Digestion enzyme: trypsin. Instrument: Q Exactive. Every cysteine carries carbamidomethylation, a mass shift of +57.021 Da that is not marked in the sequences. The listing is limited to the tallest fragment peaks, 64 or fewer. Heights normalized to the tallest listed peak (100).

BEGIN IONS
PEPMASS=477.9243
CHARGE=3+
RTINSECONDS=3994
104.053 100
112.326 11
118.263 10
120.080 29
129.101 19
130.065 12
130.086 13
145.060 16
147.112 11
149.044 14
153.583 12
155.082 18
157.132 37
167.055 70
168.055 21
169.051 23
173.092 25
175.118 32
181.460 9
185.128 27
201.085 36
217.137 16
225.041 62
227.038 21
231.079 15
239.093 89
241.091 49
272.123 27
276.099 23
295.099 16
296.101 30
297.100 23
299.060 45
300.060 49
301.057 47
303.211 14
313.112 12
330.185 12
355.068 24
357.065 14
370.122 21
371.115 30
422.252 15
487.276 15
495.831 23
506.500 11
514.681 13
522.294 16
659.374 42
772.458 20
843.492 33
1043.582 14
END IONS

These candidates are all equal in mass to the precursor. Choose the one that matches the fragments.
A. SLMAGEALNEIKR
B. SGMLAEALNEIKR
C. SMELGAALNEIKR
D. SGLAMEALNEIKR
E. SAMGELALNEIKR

Answer: B, SGMLAEALNEIKR. Ion matches (b and y): 6 for A, 10 for B, 6 for C, 7 for D and 6 for E.

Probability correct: 0.99
Fragment annotation: y1 = 175.12, y2 = 303.21, y5 = 659.37, y6 = 772.46, y7 = 843.49, y7^2 = 422.25, y9 = 1043.58, y9^2 = 522.29, b2 = 145.06, b3 = 276.10, int AEA = 272.12, Imm-M = 104.05